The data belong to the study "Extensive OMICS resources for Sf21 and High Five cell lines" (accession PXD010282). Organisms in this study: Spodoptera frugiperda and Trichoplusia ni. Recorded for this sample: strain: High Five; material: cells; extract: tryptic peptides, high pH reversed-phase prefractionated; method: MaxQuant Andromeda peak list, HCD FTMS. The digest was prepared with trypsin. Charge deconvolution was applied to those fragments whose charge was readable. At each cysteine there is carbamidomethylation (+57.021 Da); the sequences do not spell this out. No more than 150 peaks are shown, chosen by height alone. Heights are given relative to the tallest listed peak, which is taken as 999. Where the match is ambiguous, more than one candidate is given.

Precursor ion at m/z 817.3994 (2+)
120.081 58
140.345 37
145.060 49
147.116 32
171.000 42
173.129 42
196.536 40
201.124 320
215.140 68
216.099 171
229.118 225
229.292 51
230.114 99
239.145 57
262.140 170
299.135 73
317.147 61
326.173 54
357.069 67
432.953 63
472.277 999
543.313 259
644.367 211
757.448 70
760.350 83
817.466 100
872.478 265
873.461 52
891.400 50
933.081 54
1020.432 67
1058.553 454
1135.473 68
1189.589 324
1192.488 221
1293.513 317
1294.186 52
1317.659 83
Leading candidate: SGATQMWDLTAPIDK 99%
PTMs: none
Chemical formula: C71H112N18O24S
Intensity explained: 72%
Measured neutral mass: 1632.784 Da
Peak assignments: 147.116 -> y1, 262.140 -> y2, 472.277 -> y4, 543.313 -> y5, 644.367 -> y6, 757.448 -> y7, 872.478 -> y8, 1058.553 -> y9, 1189.589 -> y10, 1317.659 -> y11, 145.060 -> b2, 216.099 -> b3, 317.147 -> b4, 299.135 -> b4-18, 201.124 -> internal-DL-28, 215.140 -> internal-LT, 229.118 -> internal-DL, 230.114 -> internal-TQ, 326.173 -> internal-PID